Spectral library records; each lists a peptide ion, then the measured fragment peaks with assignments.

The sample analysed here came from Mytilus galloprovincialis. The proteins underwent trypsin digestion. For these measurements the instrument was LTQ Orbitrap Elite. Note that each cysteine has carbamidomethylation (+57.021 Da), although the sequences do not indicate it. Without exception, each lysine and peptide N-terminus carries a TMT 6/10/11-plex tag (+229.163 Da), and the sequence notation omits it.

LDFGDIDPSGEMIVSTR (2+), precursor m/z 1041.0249
158.092/2 "y1-NH3"
175.119/5 "y1"
230.170/15 "whole tag"
251.247/20
253.241/15
255.261/11
257.254/9
261.268/10
276.165/2 "y2"
315.259/6 "a1"
343.253/5 "b1"
363.197/2 "y3"
371.155/6 "internal PSGE"
386.295/2
458.280/15 "b2"
462.265/2 "y4"
502.195/4 "internal PSGEM"
577.353/2 "a3"
615.280/3 "internal PSGEMI"
706.392/4 "y6"
777.396/20 "b5"
890.479/5 "b6"
1005.505/38 "b7"
1058.529/9 "y10-H2O"
1076.537/100 "y10"
1189.584/2 "b9"
1191.557/4 "y11"
1304.649/9 "y12"
1348.651/2
1375.640/6 "b11"
1476.685/3 "y14"
1506.679/4 "b12"
1623.768/11 "y15"
1625.749/2
1738.757/2
1739.787/2
1923.879/2
1924.896/3
1925.884/4
1979.774/2
Estimated probability: 99%